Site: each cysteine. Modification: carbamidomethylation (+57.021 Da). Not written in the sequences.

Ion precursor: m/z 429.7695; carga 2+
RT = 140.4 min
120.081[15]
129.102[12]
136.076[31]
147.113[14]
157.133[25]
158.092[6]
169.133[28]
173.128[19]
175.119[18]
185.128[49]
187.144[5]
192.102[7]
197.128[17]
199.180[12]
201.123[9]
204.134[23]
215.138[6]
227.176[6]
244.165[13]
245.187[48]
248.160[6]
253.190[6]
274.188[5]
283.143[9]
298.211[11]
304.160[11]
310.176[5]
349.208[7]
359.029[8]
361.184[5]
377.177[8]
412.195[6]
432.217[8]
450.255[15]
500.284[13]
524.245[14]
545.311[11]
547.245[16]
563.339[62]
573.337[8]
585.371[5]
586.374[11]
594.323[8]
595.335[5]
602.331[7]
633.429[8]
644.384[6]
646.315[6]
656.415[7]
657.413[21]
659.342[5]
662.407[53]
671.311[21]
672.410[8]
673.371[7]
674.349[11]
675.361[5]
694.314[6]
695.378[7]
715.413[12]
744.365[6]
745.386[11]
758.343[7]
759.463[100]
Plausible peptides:
#1 VPVLTTTK: 0.99
Mods: none | Calculated mass: 857.5222 Da | Share of listed intensity explained: 33% | Species: Schaalia odontolytica | Precursor neutral mass: 857.524 Da
Peak annotations:
129.102 y1-H2O+
147.113 y1+
169.133 a2+
197.128 b2+
248.160 y2+
349.208 y3+
450.255 y4+
563.339 y5+
662.407 y6+
759.463 y7+

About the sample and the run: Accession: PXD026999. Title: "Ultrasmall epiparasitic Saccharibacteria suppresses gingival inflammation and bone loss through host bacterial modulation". The sample material stems from Schaalia odontolytica. Recorded for this sample: material: cell wall; medium: brain heart infusion (BHI) broth; time: 24 h growth; extract: mutanolysin-released cell wall proteins. Protein digestion was performed with trypsin. The mass spectrometer used for acquisition was Orbitrap Fusion.